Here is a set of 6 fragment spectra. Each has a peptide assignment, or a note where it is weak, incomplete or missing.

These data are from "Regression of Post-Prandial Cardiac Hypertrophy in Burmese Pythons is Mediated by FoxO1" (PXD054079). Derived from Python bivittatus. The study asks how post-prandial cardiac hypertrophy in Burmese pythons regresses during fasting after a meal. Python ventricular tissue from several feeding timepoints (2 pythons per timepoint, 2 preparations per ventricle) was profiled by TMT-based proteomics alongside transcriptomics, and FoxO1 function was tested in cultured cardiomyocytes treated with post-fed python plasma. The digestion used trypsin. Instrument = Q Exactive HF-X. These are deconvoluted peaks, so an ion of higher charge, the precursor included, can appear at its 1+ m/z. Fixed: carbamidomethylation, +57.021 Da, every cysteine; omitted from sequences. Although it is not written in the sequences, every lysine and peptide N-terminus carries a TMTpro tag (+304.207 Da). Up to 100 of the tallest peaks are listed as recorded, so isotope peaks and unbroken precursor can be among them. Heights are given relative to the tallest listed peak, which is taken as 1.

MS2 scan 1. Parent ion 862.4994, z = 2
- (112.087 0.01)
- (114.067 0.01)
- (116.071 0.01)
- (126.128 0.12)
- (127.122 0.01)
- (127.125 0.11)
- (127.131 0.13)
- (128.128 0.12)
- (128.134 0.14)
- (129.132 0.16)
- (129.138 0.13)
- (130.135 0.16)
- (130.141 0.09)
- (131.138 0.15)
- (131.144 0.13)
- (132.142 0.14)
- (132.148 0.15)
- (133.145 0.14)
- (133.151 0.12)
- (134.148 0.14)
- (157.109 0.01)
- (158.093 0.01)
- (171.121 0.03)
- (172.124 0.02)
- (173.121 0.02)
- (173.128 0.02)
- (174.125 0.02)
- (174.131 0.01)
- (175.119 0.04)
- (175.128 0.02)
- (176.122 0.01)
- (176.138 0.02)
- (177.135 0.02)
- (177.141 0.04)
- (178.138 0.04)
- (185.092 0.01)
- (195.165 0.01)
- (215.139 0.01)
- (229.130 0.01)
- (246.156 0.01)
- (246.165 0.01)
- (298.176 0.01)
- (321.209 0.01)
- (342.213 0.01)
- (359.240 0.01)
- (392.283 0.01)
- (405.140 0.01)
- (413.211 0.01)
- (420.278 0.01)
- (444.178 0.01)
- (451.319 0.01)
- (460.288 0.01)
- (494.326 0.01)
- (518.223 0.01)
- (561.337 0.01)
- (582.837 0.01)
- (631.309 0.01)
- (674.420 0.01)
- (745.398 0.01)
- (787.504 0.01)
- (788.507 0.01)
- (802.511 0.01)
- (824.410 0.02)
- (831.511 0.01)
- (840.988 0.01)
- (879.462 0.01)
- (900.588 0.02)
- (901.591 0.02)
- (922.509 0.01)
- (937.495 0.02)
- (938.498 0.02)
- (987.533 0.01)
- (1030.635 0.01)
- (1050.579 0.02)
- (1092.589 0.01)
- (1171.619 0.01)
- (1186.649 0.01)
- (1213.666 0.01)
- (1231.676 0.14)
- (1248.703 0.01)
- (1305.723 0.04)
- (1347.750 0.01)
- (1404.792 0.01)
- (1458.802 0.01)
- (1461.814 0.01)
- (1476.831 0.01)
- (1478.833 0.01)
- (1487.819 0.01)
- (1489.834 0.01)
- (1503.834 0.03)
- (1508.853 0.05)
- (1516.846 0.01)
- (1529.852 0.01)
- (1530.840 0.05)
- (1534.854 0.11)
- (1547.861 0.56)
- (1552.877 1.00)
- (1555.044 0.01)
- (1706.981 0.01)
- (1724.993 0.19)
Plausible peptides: unassigned

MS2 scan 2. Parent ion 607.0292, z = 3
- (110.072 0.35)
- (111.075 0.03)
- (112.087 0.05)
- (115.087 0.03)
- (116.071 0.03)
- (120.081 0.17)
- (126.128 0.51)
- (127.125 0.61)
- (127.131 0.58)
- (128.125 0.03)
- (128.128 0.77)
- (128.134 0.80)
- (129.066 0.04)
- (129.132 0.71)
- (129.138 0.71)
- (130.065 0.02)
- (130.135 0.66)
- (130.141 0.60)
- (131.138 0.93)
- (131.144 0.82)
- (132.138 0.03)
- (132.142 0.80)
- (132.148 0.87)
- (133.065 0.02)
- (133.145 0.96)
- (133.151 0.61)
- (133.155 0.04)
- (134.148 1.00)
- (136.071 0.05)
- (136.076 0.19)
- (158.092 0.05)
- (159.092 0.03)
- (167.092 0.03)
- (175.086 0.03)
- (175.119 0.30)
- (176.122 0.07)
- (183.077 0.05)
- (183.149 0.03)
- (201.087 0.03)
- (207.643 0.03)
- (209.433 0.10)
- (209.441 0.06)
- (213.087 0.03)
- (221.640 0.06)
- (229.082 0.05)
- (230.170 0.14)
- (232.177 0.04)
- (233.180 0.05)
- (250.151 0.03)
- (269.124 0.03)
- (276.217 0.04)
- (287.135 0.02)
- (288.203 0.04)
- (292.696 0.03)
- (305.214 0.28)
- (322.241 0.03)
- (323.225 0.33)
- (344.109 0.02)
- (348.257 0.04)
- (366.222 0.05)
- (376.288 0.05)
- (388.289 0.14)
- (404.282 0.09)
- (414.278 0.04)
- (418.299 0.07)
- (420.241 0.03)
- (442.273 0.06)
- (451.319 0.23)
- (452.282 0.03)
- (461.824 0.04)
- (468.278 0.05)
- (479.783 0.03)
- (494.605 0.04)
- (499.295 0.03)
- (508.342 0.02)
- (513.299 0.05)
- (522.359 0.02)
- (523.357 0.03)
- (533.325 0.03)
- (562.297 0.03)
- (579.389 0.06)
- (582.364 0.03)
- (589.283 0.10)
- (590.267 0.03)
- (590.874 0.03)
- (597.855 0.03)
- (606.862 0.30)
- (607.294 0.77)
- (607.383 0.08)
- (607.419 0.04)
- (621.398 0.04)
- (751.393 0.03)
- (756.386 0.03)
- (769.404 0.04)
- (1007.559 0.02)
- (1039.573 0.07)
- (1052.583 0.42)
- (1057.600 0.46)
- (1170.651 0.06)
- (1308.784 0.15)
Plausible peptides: unknown

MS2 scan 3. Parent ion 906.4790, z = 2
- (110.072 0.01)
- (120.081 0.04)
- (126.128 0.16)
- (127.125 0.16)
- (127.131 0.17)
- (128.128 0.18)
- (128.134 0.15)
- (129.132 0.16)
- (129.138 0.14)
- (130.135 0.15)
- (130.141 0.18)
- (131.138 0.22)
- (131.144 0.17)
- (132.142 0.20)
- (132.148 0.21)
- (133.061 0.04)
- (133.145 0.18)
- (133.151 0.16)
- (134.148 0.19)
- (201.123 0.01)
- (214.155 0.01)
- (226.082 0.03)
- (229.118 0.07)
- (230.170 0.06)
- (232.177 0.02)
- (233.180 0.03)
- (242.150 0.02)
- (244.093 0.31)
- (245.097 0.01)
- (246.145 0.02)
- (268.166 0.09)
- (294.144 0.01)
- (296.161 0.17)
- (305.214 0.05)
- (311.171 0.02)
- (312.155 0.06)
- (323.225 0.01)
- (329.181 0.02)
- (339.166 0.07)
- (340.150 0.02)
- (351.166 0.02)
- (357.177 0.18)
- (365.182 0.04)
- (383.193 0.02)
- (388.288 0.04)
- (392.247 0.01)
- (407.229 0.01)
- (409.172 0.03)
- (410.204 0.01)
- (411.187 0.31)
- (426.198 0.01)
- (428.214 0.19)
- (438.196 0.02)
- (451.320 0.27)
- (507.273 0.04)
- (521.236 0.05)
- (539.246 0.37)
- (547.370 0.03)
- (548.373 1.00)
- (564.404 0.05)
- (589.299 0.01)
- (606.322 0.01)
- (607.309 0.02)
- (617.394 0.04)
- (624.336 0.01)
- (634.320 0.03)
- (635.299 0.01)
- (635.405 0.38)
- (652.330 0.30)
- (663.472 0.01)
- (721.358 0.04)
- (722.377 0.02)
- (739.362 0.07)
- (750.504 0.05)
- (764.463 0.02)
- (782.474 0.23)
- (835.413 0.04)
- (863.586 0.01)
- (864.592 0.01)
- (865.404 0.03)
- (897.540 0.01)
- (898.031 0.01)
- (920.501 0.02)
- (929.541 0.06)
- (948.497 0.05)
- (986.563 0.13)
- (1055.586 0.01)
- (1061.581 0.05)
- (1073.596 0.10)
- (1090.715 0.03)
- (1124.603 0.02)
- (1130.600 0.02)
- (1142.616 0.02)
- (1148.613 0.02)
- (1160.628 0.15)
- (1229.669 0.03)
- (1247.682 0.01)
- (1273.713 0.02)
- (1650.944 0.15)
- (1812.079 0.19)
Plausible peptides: not identified

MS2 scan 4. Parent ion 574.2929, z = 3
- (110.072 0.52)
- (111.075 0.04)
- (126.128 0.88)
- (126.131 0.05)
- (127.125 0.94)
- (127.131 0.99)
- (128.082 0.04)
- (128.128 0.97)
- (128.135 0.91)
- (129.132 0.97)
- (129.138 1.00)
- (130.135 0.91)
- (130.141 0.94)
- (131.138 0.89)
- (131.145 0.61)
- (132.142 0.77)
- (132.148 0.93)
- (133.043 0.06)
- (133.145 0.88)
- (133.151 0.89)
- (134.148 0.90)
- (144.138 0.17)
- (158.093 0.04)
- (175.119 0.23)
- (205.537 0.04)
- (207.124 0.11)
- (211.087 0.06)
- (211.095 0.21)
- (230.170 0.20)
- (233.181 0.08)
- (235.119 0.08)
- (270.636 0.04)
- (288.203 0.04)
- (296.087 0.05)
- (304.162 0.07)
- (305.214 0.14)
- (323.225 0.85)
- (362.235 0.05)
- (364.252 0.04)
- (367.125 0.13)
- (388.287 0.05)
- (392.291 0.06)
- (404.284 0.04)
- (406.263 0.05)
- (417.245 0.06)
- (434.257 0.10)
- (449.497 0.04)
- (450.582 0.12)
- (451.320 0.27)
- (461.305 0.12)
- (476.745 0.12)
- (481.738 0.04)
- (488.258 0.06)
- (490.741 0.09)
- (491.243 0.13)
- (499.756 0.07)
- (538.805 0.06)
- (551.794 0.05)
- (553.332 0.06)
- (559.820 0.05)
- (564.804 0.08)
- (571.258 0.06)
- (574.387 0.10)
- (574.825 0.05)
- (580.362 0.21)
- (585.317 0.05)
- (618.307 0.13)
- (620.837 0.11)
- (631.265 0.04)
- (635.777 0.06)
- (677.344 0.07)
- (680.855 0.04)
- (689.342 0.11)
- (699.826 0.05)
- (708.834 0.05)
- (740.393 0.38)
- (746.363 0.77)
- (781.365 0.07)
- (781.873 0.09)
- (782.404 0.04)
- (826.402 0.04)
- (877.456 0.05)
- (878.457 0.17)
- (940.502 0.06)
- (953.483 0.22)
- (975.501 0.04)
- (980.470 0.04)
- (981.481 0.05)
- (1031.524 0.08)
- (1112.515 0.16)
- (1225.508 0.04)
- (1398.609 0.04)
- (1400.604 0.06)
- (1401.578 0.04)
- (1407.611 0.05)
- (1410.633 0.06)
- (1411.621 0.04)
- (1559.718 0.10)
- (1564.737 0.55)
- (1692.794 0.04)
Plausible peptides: none found

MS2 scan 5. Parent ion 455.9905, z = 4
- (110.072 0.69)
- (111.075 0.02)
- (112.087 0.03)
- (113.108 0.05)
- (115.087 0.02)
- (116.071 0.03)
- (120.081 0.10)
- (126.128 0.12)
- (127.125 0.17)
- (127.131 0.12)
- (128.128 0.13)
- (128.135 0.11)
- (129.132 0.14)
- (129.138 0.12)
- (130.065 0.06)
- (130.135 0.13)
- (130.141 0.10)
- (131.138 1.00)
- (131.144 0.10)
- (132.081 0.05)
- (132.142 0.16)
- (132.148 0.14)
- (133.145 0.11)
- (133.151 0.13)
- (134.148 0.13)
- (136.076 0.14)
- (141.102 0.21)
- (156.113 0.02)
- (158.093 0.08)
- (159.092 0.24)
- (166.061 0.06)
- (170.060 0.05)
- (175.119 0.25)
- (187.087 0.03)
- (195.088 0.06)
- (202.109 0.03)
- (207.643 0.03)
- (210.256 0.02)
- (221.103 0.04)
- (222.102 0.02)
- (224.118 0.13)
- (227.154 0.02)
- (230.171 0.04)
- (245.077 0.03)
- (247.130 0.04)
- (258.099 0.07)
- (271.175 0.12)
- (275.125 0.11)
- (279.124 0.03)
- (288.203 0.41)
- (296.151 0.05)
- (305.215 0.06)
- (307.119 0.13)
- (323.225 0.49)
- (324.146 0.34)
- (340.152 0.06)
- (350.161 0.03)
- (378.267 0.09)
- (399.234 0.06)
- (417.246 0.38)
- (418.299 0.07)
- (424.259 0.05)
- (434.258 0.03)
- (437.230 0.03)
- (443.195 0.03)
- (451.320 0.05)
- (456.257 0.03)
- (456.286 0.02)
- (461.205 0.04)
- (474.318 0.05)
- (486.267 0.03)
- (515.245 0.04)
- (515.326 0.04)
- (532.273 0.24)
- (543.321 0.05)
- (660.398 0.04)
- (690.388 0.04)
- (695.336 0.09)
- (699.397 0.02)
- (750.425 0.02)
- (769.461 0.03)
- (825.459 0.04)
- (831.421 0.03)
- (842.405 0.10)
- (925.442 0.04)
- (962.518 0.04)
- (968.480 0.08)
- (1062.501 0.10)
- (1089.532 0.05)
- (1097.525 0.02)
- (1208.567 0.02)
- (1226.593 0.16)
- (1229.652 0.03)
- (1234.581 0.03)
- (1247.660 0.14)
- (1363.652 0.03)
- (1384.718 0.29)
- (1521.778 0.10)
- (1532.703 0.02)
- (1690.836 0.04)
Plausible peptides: not identified

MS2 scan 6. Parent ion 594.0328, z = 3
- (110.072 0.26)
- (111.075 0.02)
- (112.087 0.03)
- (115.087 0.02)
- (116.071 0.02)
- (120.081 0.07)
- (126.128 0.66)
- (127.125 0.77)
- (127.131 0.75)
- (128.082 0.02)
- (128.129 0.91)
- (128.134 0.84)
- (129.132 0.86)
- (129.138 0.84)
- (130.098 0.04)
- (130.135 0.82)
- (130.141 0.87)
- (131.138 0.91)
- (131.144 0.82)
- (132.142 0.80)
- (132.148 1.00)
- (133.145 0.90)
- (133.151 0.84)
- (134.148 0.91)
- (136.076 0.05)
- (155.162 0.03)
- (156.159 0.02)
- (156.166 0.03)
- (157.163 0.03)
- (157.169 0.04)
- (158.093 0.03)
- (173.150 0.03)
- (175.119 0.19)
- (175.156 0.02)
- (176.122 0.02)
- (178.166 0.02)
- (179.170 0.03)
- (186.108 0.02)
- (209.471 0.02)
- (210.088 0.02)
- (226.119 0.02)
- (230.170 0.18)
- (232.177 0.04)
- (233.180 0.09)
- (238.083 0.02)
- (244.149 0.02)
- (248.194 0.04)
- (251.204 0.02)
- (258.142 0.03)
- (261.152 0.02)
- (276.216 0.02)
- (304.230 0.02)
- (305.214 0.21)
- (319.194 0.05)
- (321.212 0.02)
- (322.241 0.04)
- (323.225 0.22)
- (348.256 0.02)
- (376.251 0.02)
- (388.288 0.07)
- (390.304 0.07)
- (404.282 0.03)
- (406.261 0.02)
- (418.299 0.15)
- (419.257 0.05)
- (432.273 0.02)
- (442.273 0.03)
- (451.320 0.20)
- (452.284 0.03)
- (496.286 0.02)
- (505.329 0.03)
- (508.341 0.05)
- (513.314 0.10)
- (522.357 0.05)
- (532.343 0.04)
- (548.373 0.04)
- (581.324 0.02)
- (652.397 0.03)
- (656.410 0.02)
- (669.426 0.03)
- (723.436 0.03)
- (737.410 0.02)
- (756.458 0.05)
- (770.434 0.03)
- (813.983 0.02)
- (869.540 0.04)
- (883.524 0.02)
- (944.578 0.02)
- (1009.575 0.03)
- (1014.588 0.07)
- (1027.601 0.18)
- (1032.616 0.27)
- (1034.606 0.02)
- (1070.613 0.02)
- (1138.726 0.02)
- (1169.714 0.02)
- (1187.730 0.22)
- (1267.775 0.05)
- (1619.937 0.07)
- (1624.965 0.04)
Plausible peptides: not identified